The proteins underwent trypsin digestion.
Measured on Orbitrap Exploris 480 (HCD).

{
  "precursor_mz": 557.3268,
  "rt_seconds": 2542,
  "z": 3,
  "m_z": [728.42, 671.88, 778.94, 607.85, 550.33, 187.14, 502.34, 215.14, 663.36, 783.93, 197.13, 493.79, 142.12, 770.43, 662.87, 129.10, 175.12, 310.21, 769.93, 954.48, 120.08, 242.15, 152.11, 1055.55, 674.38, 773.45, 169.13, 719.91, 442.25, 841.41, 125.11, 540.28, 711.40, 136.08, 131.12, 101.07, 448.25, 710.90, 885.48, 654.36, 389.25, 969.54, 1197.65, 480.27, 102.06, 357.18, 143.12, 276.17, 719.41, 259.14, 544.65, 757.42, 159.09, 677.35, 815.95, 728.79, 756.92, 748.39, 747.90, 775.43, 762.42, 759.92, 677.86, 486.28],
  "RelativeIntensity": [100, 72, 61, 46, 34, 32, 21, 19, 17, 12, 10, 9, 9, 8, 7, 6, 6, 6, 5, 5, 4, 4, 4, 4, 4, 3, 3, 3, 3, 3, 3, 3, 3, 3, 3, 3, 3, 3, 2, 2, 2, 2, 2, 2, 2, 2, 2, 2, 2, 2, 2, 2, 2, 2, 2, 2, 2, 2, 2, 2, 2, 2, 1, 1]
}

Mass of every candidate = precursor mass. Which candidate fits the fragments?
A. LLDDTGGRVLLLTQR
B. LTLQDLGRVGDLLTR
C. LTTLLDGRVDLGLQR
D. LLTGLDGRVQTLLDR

B (LTLQDLGRVGDLLTR).

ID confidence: secure
What each peak is: {"y1 +R": 175.12, "y2 +T": 276.17, "y3 +L": 389.25, "y4 +L": 502.34, "y6 +GD": 674.38, "y7 +V": 773.45, "y9++ +GR": 493.79, "y10++ +L": 550.33, "y11++ +D": 607.85, "y12++ +Q": 671.88, "y12+++": 448.25, "y13++ +L": 728.42, "y14++ +T": 778.94, "b2 +LT": 215.14, "y2-NH3": 259.14, "y9-NH3": 969.54, "y11-NH3": 1197.65, "y12-H2O++": 662.87, "y12-NH3++": 663.36, "y13-H2O++": 719.41, "y13-NH3++": 719.91, "y14-H2O++": 769.93, "y14-NH3++": 770.43, "b2-H2O": 197.13, "b3-H2O": 310.21, "a2": 187.14, "int. LQ": 242.15, "int. LQD": 357.18, "imm(Q)": 101.07}